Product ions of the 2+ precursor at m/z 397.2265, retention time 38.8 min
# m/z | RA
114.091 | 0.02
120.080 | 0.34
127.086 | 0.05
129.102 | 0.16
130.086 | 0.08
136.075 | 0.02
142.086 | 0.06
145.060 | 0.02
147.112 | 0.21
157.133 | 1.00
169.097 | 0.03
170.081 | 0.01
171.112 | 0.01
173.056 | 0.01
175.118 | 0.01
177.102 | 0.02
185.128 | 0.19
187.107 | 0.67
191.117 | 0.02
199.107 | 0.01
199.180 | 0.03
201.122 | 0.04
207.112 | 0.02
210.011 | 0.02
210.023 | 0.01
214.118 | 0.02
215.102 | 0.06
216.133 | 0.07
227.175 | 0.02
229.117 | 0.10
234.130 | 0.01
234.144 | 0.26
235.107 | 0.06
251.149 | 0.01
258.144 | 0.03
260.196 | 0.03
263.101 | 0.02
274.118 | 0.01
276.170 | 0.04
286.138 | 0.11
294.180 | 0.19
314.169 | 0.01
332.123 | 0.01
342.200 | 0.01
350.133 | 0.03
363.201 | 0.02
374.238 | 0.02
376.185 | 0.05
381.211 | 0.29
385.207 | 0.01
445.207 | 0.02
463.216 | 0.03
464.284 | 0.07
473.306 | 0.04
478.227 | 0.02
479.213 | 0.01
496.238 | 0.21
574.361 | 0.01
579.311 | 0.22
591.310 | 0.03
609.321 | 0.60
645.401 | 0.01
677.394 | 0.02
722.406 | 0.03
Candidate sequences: {"ALIDSFK": 0.99}
Chemical formula: C37H60N8O11 | Precursor mass error: +0.4 ppm | Backbone bonds with an ion: 6 of 6 | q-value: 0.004 | From protein: Vesicular inhibitory amino acid transporter-like (LOC116302869, A0A6P8IMQ4) | Measured neutral mass: 792.438 Da | Residues the ladder does not order: none
Interpreted peaks: 147.112 [y(1)+] | 294.180 [y(2)+] | 381.211 [y(3)+] | 496.238 [y(4)+] | 609.321 [y(5)+] | 722.406 [y(6)+] | 185.128 [b(2)+] | 129.102 [y(1)-H2O+] | 130.086 [y(1)-NH3+] | 276.170 [y(2)-H2O+] | 363.201 [y(3)-H2O+] | 478.227 [y(4)-H2O+] | 479.213 [y(4)-NH3+] | 591.310 [y(5)-H2O+] | 157.133 [a(2)+] | 199.180 [int(LI-CO)] | 201.122 [int(ID-CO)] | 207.112 [int(SF-CO)] | 227.175 [int(LI)] | 229.117 [int(ID)] | 235.107 [int(SF)] | 332.123 [int(DSF-H2O)] | 342.200 [int(LID)] | 350.133 [int(DSF)] | 463.216 [int(IDSF)] | 120.080 [F immonium]

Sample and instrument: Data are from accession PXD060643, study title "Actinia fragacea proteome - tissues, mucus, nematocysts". The sample was obtained from Actinia fragacea. Sample conditions: extract: SDT buffer protein extract, trypsin digest. Proteins were cut into peptides with trypsin. The spectra were recorded on Q Exactive HF.